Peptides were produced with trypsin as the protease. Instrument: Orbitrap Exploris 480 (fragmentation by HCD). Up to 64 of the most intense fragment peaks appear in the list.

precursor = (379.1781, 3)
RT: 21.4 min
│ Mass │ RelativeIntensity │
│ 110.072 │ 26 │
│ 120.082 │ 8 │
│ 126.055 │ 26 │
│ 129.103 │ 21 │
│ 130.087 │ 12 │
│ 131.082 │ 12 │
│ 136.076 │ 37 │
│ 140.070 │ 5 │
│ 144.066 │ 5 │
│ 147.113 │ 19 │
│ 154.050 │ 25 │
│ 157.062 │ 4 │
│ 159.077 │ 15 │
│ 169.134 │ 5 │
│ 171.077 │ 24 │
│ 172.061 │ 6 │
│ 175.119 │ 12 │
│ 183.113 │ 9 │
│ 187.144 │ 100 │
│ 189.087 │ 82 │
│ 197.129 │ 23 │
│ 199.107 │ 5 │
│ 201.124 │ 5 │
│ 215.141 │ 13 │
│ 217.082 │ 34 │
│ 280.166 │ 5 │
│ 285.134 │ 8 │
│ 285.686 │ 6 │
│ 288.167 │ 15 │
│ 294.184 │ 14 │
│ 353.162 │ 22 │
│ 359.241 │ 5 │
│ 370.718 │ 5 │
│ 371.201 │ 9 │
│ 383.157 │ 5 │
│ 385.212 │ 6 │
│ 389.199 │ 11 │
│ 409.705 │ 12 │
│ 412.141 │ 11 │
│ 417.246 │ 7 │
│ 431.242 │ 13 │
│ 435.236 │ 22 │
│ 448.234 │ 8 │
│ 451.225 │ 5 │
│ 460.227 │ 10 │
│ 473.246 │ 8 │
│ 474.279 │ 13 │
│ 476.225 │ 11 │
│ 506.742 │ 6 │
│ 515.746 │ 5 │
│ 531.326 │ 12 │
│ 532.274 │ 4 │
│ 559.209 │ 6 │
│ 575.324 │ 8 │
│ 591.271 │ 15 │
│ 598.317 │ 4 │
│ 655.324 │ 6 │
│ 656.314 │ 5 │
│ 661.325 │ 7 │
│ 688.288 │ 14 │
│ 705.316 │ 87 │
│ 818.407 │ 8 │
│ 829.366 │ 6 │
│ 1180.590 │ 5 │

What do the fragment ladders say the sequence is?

The precursor at m/z 379.1781, charge 3+, has a neutral mass of 1134.512 Da.

y series, C-terminal end first, starting from the mass of water plus a proton (19.018):
y1 147.113: +128.095 = K
y2 294.184: +147.071 = F
y3 431.242: +137.058 = H
y4 591.271: +160.029 = C(+57.02)
y5 705.316: +114.045 = N
y6 818.407: +113.091 = L/I
The last y ion falls 317.11 short of MH+, which corresponds to a gap that fits M + W (order open)

Combined: [317.11 Da]LNC[Carbamidomethyl]HFK. These steps give only the mass of each gap. Any L could be I.

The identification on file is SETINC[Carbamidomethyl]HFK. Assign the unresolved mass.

317.11: SET, 317.122 by calculation
Its calculated mass is 1134.513 Da, and the precursor gives 1134.512.

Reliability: 0.99
Assignments: 110.072 immonium H | 120.082 immonium F | 129.103 y(1)-H2O | 130.087 y(1)-NH3 | 147.113 y(1) | 187.144 int(TI-CO) | 189.087 a(2) | 197.129 int(TI-H2O) | 215.141 int(TI) | 217.082 b(2) | 285.134 int(HF) | 294.184 y(2) | 353.162 y(5)²⁺ | 409.705 y(6)²⁺ | 412.141 int(NC[Carbamidomethyl]H) | 431.242 y(3) | 451.225 y(7)-H2O²⁺ | 460.227 y(7)²⁺ | 515.746 y(8)-H2O²⁺ | 559.209 int(NC[Carbamidomethyl]HF) | 591.271 y(4) | 688.288 y(5)-NH3 | 705.316 y(5) | 818.407 y(6)